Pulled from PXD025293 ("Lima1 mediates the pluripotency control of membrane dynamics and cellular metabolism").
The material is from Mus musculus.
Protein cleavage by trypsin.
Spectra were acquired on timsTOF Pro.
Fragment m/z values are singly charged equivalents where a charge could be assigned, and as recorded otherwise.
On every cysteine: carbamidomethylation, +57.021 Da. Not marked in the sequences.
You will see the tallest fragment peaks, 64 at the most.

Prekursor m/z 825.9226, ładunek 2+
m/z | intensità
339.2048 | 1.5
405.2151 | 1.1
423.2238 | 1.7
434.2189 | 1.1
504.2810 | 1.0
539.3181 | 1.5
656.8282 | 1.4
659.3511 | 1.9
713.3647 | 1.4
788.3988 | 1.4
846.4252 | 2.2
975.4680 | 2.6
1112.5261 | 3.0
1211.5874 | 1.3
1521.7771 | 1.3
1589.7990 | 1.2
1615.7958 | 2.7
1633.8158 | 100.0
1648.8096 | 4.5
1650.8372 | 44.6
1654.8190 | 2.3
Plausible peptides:
#1 QPITVHEGQNICVR [probable]
Mods: only the fixed ones
Precursor error: -0.1 ppm
Matched intensity: 37%
From protein: Protein arginine N-methyltransferase 5 (Prmt5, Q8CIG8)
Residues: 588-601
Organism: Mus musculus
Precursor neutral mass: 1649.831 Da
Peak labels: 1650.8372 p | 1112.5261 y9 | 975.4680 y8 | 846.4252 y7 | 659.3511 b6-NH3 | 423.2238 b4-NH3 | 539.3181 b5 | 339.2048 b3 | 656.8282 y11²⁺ | 788.3988 b7-NH3 | 713.3647 y12²⁺ | 1211.5874 y10 | 434.2189 y3